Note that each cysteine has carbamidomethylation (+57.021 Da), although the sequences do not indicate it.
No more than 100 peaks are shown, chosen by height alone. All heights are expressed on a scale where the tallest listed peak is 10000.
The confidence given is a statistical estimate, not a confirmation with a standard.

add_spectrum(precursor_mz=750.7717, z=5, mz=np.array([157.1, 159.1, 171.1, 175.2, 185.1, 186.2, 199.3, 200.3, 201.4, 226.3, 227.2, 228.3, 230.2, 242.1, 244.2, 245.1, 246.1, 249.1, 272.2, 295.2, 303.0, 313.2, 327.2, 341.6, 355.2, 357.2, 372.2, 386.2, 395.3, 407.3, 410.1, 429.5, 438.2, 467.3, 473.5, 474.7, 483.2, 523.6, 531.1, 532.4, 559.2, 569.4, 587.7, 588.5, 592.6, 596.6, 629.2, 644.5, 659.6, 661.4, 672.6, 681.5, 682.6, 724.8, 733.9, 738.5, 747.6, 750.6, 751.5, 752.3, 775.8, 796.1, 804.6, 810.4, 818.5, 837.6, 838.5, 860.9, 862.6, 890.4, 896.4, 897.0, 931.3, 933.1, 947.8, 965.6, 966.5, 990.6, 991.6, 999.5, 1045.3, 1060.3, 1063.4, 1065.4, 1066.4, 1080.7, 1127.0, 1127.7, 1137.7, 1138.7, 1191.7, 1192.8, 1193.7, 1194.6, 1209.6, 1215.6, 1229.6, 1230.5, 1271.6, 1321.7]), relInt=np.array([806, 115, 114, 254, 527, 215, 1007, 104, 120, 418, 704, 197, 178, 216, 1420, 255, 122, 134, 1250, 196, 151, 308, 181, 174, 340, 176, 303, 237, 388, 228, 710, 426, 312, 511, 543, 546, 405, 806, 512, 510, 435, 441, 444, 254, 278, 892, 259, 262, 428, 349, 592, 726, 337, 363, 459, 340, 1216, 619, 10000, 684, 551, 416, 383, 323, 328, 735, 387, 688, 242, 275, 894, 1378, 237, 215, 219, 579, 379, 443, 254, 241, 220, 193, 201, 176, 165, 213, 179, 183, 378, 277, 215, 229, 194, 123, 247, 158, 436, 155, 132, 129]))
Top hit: SPQNSHSHSTPSSSVRPN(deam)SPSPTALAFGDHPIVQPK, 0.85 or other, 0.15
PTMs: deamidation on N18; Elemental formula: C161H249N49O55; Calculated mass: 3748.8194 Da; Precursor mass error: +0.7 ppm; Bond coverage: 14 of 35; Taxon: Homo sapiens; Residues whose order the peaks leave open: S1-P2, N4-H8, S9-T10, P11-S21, P22-A24, P31-V33, P35-K36
Fragment ions: 157.1 is a2 | 185.1 is b2 | 226.3 is y2-18 | 244.2 is y2 | 295.2 is b3-18 | 313.2 is b3 | 355.2 is y3-17 | 372.2 is y3 | 438.2 is b8^2+ | 467.3 is y8^2+ | 532.4 is b10^2+ | 569.4 is y10^2+ | 661.4 is y12^2+ | 681.5 is y6 | 682.6 is y6 M+1 | 796.1 is y15^2+ | 818.5 is y7 | 990.6 is y9 | 991.6 is y9 M+1 | 1063.4 is b10 | 1080.7 is b21^2+ | 1137.7 is y10 | 1138.7 is y10 M+1 | 1191.7 is y11-17 | 1229.6 is b12-18 | 1230.5 is b12-18 M+1 | 1271.6 is b25^2+ | 1321.7 is y12

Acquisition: The origin of the sample is Homo sapiens. Recorded for this sample: strain: HEK293T; material: cells; treatment: tandem affinity purification with SFB-TLK1 bait; extract: streptavidin and S-protein affinity purified complexes. The digesting enzyme was trypsin. Mass spectrometer used: Orbitrap Fusion Lumos. Low-resolution MS/MS; allow 0.5 m/z on fragment masses.